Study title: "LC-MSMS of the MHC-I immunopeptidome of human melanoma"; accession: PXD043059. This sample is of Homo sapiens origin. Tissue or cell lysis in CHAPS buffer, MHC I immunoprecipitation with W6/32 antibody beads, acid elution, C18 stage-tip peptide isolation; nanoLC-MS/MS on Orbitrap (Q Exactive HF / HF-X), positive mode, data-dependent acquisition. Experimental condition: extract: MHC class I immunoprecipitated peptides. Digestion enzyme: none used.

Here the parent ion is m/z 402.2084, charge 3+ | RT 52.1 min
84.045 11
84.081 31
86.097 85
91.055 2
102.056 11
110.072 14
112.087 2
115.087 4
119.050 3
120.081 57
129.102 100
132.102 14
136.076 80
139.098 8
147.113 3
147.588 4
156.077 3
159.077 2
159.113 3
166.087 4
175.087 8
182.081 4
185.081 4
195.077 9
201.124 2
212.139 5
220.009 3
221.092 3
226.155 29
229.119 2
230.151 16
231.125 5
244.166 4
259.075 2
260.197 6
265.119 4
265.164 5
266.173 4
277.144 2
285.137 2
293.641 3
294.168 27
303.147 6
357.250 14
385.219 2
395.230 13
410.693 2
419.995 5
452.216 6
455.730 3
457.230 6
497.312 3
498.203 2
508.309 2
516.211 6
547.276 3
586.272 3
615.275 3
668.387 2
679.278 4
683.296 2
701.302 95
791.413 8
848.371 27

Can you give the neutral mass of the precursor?
Using (m/z − 1.00728) × 3, the mass is 1203.603 Da.

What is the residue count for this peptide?
9 residues.

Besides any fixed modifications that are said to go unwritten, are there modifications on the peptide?
No reportable modification.

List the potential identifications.
1. RHYEDFPKL 99%

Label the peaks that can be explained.
132.102 [y1] | 260.197 [y2] | 357.250 [y3] | 294.168 [b2] | 147.588 [b2 2+] | 457.230 [b3] | 229.119 [b3 2+] | 586.272 [b4] | 293.641 [b4 2+] | 701.302 [b5] | 848.371 [b6] | 277.144 [b2-NH3] | 683.296 [b5-H2O] | 266.173 [a2] | 226.155 [internal PK] | 84.045 [Imm-E-H2O] | 84.081 [Imm-K-NH3] | 86.097 [Imm-L/I] | 102.056 [Imm-E] | 110.072 [Imm-H] | 112.087 [Imm-R-NH3] | 120.081 [Imm-F] | 136.076 [Imm-Y]